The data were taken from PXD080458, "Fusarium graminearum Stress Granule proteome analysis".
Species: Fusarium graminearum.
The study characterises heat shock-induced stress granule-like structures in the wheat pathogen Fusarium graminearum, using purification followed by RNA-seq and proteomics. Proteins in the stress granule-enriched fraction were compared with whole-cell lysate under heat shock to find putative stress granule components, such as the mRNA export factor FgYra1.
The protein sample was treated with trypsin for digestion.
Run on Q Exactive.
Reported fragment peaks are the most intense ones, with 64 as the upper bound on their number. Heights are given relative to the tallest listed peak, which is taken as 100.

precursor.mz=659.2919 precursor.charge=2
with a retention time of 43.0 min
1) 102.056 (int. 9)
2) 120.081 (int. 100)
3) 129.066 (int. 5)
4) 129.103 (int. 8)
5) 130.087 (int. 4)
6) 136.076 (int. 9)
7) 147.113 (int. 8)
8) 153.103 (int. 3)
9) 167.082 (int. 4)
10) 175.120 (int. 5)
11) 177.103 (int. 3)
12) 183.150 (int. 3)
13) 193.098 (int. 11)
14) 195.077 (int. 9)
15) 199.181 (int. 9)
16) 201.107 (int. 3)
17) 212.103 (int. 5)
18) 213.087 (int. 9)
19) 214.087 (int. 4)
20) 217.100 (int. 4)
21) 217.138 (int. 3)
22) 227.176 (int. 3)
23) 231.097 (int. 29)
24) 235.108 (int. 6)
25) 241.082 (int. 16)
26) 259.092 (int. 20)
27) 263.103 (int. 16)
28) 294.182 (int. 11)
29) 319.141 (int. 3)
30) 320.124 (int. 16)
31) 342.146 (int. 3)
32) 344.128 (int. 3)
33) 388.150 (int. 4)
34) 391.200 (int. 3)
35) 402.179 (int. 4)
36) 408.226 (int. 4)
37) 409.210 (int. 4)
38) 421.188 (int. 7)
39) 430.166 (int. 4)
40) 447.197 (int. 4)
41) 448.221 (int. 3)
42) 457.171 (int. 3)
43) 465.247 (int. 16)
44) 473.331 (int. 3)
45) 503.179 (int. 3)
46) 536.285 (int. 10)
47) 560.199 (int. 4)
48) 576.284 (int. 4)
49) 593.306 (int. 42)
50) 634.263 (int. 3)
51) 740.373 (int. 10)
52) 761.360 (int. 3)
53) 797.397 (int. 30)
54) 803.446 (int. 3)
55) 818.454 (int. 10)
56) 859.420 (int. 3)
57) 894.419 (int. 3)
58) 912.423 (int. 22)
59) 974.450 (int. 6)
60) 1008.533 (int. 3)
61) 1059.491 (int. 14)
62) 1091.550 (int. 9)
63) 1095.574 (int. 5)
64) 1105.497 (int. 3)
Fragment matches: 147.113 is y1 +K, 294.182 is y2 +F, 408.226 is y3 +N, 465.247 is y4 +G, 536.285 is y5 +A, 593.306 is y6 +G, 740.373 is y7 +F, 797.397 is y8 +G, 912.423 is y9 +D, 1059.491 is y10 +F, 259.092 is b2 +EE, 129.103 is y1-H2O, 130.087 is y1-NH3, 391.200 is y3-NH3, 448.221 is y4-NH3, 576.284 is y6-NH3, 894.419 is y9-H2O, 241.082 is b2-H2O, 388.150 is b3-H2O, 503.179 is b4-H2O, 560.199 is b5-H2O, 102.056 is a1, 231.097 is a2, 129.066 is int. GA, 235.108 is int. FD-CO, 263.103 is int. FD, 319.141 is int. GNF, 320.124 is int. FDG, 120.081 is immonium F
Candidate sequences:
1) EEFDGFGAGNFK [0.99]
Elemental formula: C60H80N14O20; Cleavages seen: 10 of 11; Protein: 4-hydroxyphenylpyruvate dioxygenase (FUG_LOCUS355963, A0A2H3FGZ3); Position in protein: 397-408; Species: Gibberella zeae; Observed mass: 1316.569 Da; Stretches of unproven order: none